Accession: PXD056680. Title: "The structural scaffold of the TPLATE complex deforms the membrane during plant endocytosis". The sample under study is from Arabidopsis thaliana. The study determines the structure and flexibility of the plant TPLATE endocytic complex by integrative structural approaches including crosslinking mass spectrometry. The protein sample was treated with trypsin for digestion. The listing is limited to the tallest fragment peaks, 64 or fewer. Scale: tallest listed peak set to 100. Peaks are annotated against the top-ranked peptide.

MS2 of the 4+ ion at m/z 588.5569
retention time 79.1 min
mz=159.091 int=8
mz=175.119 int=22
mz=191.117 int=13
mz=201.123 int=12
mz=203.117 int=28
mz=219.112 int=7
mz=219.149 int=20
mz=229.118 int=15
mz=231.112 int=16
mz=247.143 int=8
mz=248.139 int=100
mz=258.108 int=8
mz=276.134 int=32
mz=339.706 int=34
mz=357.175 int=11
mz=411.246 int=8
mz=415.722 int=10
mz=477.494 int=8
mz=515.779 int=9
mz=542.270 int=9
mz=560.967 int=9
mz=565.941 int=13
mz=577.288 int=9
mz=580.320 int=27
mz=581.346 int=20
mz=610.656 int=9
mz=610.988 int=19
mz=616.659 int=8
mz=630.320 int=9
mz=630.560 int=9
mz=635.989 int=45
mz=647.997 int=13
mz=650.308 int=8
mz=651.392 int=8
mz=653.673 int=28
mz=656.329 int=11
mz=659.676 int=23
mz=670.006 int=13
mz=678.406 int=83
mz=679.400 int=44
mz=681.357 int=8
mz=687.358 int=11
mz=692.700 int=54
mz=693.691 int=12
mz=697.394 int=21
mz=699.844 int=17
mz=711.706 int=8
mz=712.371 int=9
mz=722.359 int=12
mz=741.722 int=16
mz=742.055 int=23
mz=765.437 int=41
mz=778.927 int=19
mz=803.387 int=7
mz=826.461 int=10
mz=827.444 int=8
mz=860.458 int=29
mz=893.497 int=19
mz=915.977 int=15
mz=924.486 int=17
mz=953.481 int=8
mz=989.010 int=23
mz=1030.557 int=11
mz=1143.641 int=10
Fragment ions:
| m/z | ion |
|---|---|
| 175.119 | y1 +R |
| 411.246 | y3 +VH |
| 678.406 | y6 +PGL |
| 339.706 | y6²⁺ |
| 765.437 | y7 +S |
| 893.497 | y8 +Q |
| 1030.557 | y9 +H |
| 515.779 | y9²⁺ |
| 1143.641 | y10 +L |
| 697.394 | y12²⁺ +HI |
| 778.927 | y13²⁺ +Y |
| 860.458 | y14²⁺ +Y |
| 924.486 | y15²⁺ +Q |
| 616.659 | y15³⁺ |
| 989.010 | y16²⁺ +E |
| 659.676 | y16³⁺ |
| 692.700 | y17³⁺ +V |
| 741.722 | y18³⁺ +F |
| 276.134 | b2 +[Carbamidomethyl]-AF |
| 915.977 | y15-NH3²⁺ |
| 248.139 | a2 |
| 201.123 | internal VE-CO |
| 219.149 | internal FV-CO |
| 229.118 | internal VE |
| 247.143 | internal FV |
| 258.108 | internal EQ |
| 357.175 | internal VEQ |
| 742.055 | y18³⁺ 13C |
Peptide call: [Carbamidomethyl]-AFVEQYYHILHQSPGLVHR
Confidence in the match: 60%
Alternatives: AFVE[Carbamidomethyl]QYYHILHQSPGLVHR (5%)
Same sequence; the site is what is uncertain.